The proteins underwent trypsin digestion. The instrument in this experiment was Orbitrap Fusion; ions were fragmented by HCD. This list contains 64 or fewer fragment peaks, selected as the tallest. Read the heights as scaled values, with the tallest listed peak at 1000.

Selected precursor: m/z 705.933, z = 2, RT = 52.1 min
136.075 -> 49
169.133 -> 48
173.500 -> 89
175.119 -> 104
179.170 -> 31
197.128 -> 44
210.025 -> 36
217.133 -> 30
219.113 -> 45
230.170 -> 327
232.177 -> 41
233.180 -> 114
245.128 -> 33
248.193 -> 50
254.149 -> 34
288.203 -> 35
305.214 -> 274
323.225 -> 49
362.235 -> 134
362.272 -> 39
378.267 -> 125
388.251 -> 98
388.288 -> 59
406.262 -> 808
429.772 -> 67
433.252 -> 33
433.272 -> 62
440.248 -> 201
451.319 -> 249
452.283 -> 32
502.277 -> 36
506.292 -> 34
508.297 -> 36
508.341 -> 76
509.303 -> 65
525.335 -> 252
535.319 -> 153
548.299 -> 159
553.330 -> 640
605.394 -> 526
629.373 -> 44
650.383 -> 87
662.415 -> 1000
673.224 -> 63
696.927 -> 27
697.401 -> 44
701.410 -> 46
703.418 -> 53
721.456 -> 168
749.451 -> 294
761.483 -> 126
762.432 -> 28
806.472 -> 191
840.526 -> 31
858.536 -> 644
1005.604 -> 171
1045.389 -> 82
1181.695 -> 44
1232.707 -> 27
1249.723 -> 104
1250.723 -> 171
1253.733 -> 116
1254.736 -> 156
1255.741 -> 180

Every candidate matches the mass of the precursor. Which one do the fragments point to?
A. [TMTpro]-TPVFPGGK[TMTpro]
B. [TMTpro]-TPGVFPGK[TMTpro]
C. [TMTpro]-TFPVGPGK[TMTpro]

Option C.

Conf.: 0.99
Matched peaks:
451.319: y1
508.341: y2
605.394: y3
662.415: y4
761.483: y5
858.536: y6
429.772: y6++
1005.604: y7
406.262: b1
553.330: b2
650.383: b3
749.451: b4
806.472: b5
535.319: b2-H2O
378.267: a1
525.335: a2
721.456: a4
696.927: prec-H2O++
169.133: int(PV-CO)
197.128: int(PV)
217.133: int(FP-CO)
245.128: int(FP)
254.149: int(PVG)
305.214: tag ion